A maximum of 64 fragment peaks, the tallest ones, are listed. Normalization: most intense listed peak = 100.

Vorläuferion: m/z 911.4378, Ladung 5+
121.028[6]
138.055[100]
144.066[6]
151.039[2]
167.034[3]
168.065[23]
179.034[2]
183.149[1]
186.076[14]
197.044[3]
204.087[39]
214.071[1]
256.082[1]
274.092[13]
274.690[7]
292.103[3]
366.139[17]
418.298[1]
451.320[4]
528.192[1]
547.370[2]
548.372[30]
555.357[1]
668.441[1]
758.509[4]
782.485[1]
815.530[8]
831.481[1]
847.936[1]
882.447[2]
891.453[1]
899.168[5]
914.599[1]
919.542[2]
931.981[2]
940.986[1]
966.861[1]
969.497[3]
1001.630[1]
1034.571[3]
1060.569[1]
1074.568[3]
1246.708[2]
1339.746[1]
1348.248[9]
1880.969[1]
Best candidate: unassigned

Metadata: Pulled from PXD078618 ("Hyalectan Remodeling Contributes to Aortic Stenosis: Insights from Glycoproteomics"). Organism: Homo sapiens. enzyme=trypsin. Spectra were recorded on Orbitrap Ascend using HCD fragmentation.